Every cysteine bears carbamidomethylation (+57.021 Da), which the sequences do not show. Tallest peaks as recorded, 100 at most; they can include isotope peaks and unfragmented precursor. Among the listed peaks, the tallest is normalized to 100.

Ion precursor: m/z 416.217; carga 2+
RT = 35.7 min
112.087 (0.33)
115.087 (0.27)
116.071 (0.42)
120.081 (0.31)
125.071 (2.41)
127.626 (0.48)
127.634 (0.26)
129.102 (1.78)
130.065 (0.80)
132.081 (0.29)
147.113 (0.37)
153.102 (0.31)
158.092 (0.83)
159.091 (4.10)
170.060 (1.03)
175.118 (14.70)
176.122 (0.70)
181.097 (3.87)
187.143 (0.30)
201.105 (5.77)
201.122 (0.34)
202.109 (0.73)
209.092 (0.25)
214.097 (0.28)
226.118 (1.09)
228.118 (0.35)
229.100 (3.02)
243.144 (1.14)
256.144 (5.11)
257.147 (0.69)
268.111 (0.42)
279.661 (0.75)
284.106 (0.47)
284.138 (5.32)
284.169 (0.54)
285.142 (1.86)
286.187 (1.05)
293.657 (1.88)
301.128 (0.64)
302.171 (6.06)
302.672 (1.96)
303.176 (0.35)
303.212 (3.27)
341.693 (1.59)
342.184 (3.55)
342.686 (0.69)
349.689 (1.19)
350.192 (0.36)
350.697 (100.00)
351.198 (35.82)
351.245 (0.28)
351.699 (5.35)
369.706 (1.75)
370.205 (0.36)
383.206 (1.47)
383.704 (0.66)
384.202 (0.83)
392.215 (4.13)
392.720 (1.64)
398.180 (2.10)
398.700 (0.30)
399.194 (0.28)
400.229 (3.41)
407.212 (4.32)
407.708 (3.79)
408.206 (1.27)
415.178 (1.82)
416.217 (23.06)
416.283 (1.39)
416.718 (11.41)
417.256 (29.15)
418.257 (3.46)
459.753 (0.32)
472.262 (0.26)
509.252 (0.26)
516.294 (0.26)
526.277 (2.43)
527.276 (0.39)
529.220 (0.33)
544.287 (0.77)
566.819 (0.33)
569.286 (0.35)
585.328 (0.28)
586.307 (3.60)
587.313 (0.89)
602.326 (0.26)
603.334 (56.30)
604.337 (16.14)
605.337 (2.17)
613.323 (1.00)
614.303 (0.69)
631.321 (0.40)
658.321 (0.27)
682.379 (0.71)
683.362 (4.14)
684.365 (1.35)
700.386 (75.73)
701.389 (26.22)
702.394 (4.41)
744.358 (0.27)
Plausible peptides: {"MPWNKR": 0.95}
Mods: none | Calculated mass: 830.4221 Da | From protein: RNA cytosine C(5)-methyltransferase NSUN2 (NSUN2, Q08J23) | Protein positions: 433-438 | Taxon: Homo sapiens | Stretches of unproven order: W3-N4
Fragment annotation: 112.087 (imm R-NH3), 158.092 (y1-NH3), 159.091 (imm W), 175.118 (y1), 176.122 (y1 isotope), 201.105 (a2), 202.109 (a2 isotope), 229.100 (b2), 243.144 (internal NK), 256.144 (internal PW-CO), 257.147 (internal PW-CO isotope), 284.138 (internal PW), 285.142 (internal PW isotope), 286.187 (y2-NH3), 293.657 (y4-NH3^2), 301.128 (internal WN), 302.171 (y4^2), 302.672 (y4^2 isotope), 303.176 (y4^2 2nd isotope), 303.212 (y2), 342.184 (y5-NH3^2), 342.686 (y5-NH3^2 isotope), 350.697 (y5^2), 351.198 (y5^2 isotope), 351.699 (y5^2 2nd isotope), 398.180 (internal PWN), 400.229 (y3-NH3), 407.212 (precursor-H2O^2), 416.217 (precursor^2), 416.718 (precursor^2 isotope), 526.277 (internal PWNK), 527.276 (internal PWNK isotope), 529.220 (b4), 585.328 (y4-H2O), 586.307 (y4-NH3), 587.313 (y4-NH3 isotope), 603.334 (y4), 604.337 (y4 isotope), 605.337 (y4 2nd isotope), 683.362 (y5-NH3), 684.365 (y5-NH3 isotope), 700.386 (y5), 701.389 (y5 isotope), 702.394 (y5 2nd isotope)

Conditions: In terms of species, the sample is from Homo sapiens. Note that fragmentation was by HCD.